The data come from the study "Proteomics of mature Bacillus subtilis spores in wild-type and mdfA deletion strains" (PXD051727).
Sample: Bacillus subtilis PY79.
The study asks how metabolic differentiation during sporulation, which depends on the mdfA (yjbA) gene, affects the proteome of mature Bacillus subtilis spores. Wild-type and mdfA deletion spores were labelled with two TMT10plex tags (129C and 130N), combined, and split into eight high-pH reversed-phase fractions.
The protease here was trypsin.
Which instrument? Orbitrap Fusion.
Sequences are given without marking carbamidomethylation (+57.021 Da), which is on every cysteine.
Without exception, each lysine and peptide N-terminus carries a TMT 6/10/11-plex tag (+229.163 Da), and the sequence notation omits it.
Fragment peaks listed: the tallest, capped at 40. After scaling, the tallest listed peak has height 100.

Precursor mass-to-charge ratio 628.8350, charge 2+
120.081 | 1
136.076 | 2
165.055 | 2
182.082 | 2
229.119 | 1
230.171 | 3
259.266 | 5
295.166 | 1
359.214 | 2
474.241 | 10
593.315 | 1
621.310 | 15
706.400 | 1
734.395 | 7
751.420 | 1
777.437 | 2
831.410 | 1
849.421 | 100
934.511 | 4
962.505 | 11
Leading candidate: EDFLDLIY 99%
Theoretical neutral mass: 1255.6539 Da | Error: +1.2 ppm | Share of listed intensity explained: 94% | Bond coverage: 7 of 7 | Protein match: Lipoate-protein ligase LplJ (lplJ, O07608) | Location: 324-331
Labelled peaks: immonium F (120.081), immonium Y (136.076), y1 (182.082), int(LD) (229.119), cleaved tag (230.171), y2 (295.166), b1 (359.214), b2 (474.241), a3 (593.315), b3 (621.310), a4 (706.400), b4 (734.395), b5-18 (831.410), b5 (849.421), a6 (934.511), b6 (962.505)